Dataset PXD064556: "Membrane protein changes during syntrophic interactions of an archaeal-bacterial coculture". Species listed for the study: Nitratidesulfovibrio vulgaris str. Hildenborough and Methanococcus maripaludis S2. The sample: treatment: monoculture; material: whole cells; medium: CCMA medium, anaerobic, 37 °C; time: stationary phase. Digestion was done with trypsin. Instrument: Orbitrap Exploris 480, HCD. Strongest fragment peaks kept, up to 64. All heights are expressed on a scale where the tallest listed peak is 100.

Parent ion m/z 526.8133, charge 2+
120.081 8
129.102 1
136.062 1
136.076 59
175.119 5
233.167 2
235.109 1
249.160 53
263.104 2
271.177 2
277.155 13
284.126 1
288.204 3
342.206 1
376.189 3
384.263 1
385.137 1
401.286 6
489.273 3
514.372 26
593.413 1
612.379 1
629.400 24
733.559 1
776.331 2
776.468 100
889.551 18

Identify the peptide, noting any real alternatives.
YLFDLLIR
Estimated confidence: 99%

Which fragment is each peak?
imm. F: 120.081
imm. Y: 136.076
y1: 175.119
int. FD-CO: 235.109
a2: 249.160
int. FD: 263.104
y2-NH3: 271.177
b2: 277.155
y2: 288.204
int. DLL: 342.206
int. LFD: 376.189
y3-NH3: 384.263
y3: 401.286
int. LFDL: 489.273
y4: 514.372
y5-NH3: 612.379
y5: 629.400
y6: 776.468
y7: 889.551

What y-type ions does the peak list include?
y1, y2, y3, y4, y5, y6 and y7.

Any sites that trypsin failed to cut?
None were missed.